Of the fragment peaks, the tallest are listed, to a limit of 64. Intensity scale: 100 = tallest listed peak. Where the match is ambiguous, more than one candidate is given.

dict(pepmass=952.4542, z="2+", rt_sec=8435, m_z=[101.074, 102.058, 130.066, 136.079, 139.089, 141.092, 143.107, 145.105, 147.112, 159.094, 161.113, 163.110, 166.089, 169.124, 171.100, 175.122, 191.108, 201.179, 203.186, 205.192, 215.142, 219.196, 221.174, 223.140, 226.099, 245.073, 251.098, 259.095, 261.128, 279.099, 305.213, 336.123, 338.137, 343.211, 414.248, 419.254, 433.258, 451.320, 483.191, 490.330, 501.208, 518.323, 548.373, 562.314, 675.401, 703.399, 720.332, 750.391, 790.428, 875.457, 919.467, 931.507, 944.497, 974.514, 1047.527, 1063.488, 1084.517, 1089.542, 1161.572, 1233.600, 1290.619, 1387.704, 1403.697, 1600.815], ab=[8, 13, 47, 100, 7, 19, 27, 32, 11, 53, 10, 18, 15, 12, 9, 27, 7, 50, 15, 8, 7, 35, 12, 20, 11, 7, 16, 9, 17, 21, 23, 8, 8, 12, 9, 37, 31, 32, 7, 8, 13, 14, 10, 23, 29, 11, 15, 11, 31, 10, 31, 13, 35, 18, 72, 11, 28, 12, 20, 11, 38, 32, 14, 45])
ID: (+304.21)-QEIDEQWGLYDGF, probability 0.99
Modified residues: an iTRAQ 8-plex tag on the N-terminus; Theoretical neutral mass: 1902.8943 Da; Error: -0.2 ppm; Explained intensity: 27%; Cleavages seen: 10 of 12; Observed mass: 1902.894 Da; Termini: one end was not made by the enzyme; Order not shown by the fragments: Q1-E2, D11-G12
Matched peaks: 159.094 (imm. W), 166.089 (y1+), 305.213 (whole tag), 338.137 (y3+), 483.191 (y4-H2O+), 501.208 (internal EQWG), 562.314 (b2+), 675.401 (b3+), 790.428 (b4+), 919.467 (b5+), 1047.527 (b6+), 1233.600 (b7+), 1290.619 (b8+), 1403.697 (b9+)

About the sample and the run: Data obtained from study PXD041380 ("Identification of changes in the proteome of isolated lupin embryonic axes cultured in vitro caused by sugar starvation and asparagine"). Species in the dataset: Lupinus albus and Lupinus mutabilis. The study asks how sugar starvation and asparagine feeding change the proteome of lupin embryonic axes, with a focus on lipid breakdown, peroxisomes and autophagy. Embryonic axes of white lupin and Andean lupin were isolated from imbibed seeds and cultured for 96 h in the dark on Heller medium with or without 60 mM sucrose, each with or without 35 mM asparagine. Proteins were compared by multiplexed iTRAQ labelling in three independent experiments. Sample conditions: material: embryonic axes; time: 96 h in vitro culture; medium: Heller medium. The digestion used trypsin. Source instrument: Q Exactive.